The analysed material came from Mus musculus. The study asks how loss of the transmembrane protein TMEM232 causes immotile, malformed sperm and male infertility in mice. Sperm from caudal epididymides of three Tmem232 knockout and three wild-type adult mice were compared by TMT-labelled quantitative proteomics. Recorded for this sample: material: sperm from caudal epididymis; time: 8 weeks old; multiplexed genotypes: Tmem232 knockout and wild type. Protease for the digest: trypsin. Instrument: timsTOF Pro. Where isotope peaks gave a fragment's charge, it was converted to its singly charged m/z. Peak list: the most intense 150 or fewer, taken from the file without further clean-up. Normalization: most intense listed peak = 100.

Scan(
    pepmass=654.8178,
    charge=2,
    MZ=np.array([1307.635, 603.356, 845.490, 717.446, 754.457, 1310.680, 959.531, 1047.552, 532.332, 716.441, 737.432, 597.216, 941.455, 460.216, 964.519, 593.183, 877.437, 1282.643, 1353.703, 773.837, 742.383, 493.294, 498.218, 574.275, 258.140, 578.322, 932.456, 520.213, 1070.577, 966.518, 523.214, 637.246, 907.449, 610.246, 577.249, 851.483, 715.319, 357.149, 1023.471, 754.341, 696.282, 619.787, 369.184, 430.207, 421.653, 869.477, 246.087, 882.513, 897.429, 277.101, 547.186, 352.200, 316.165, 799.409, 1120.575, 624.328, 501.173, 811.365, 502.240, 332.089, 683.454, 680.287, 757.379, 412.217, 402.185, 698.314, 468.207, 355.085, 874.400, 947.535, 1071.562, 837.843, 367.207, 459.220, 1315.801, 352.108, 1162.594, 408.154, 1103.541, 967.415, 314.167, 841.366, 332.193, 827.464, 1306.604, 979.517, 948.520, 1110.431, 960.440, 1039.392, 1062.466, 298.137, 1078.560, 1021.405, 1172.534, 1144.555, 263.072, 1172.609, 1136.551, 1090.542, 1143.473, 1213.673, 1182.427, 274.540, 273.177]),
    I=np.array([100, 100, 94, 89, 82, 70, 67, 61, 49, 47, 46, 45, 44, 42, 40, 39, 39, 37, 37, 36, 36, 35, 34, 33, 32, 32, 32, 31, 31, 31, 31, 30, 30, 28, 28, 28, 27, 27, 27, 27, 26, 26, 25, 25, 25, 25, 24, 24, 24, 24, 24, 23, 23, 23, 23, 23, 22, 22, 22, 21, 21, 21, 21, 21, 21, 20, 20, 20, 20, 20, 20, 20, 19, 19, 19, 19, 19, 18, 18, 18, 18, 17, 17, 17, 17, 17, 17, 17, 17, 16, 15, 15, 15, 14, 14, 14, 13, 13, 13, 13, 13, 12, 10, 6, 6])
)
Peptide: M(+15.99)DSNELAFIPR - 99%
Modified residues: oxidation on M1
Calculated monoisotopic mass: 1307.6180 Da
Error: +2.3 ppm
Bonds covered: 6 of 10
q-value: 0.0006
Protein: Immunoglobulin superfamily containing leucine-rich repeat protein (Islr, Q6GU68)
Taxon: Mus musculus
Annotation: 263.072 b2 | 332.089 b3-H2O | 532.332 y4 | 593.183 b5 | 603.356 y5 | 716.441 y6 | 827.464 y7-H2O | 845.490 y7 | 959.531 y8 | 1144.555 y10-NH3